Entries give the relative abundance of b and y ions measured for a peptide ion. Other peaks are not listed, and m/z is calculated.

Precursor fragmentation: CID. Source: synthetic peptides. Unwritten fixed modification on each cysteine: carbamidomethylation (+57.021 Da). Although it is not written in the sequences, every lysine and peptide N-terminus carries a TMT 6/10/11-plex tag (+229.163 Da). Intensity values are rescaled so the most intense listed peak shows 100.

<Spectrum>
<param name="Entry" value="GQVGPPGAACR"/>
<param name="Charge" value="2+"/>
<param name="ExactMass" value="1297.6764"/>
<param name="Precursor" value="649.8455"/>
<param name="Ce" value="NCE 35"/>
<moz>267.626 287.192 316.153 335.150 364.679 393.190 406.187 415.250 442.724 477.224 506.753 514.319 534.245 571.340 631.298 668.393 728.351 765.446 785.372 822.467 884.441 893.504 964.541 1012.499 1124.572</moz>
<y>2 21 2 8 14 1 8 60 3 10 8 58 14 79 87 21 48 4 100 15 43 30 26 10 18</y>
<assignment>"y5^2+" "b1" "y6^2+" "y2" "y7^2+" "y8^2+" "y3" "b2" "y9^2+" "y4" "y10^2+" "b3" "y5" "b4" "y6" "b5" "y7" "b6" "y8" "b7" "y9" "b8" "b9" "y10" "b10"</assignment>
</Spectrum>

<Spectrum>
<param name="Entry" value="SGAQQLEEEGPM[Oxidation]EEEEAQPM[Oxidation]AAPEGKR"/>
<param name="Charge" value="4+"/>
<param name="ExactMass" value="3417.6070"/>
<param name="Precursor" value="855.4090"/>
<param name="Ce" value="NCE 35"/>
<moz>317.202 368.873 374.224 401.224 443.769 445.261 479.288 510.603 532.377 552.805 553.617 573.319 596.631 639.646 665.361 688.657 701.378 718.441 721.008 740.015 765.401 783.030 814.462 815.494 826.044 829.922 886.531 894.443 906.753 943.505 949.439 957.568 958.965 992.125 1015.804 1032.482 1034.811 1072.547 1081.009 1104.603 1174.041 1201.590 1238.562 1258.611 1303.083 1329.715 1502.699 1631.742 1760.785</moz>
<y>2 3 2 1 6 8 1 2 2 4 2 10 2 2 32 8 31 4 78 100 20 19 34 22 12 28 31 22 5 29 3 3 9 3 3 7 8 18 41 3 16 43 13 24 7 10 1 1 1</y>
<assignment>"b1" "y8^3+" "b2" "y9^3+" "y6^2+" "b3" "y7^2+" "y12^3+" "y2" "y8^2+" "y13^3+" "b4" "y14^3+" "y15^3+" "y10^2+" "y16^3+" "b5" "y4" "y17^3+" "y18^3+" "y12^2+" "y19^3+" "b6" "y5" "y20^3+" "y13^2+" "y6" "y14^2+" "y22^3+" "b7" "y23^3+" "y7" "y15^2+" "y24^3+" "y25^3+" "y16^2+" "y26^3+" "b8" "y17^2+" "y8" "y19^2+" "b9" "y20^2+" "b10" "y21^2+" "y10" "b12" "b13" "b14"</assignment>
</Spectrum>

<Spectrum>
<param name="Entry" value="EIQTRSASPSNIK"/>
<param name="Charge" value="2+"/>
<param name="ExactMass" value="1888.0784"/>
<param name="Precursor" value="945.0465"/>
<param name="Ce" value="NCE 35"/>
<moz>359.213 376.276 472.297 473.282 489.360 600.355 603.403 690.435 700.870 701.403 709.402 757.412 765.944 787.488 857.504 874.520 1015.573 1032.589 1102.605 1199.658 1289.737 1400.733 1417.796 1513.817 1530.880</moz>
<y>10 39 10 81 6 6 6 3 23 13 3 16 58 39 100 13 13 13 16 3 6 13 10 13 6</y>
<assignment>"b1" "y1" "b2" "y7^2+" "y2" "b3" "y3" "y4" "b11^2+" "b4" "y11^2+" "b12^2+" "y12^2+" "y5" "b5" "y6" "b7" "y8" "b8" "b9" "y10" "b11" "y11" "b12" "y12"</assignment>
</Spectrum>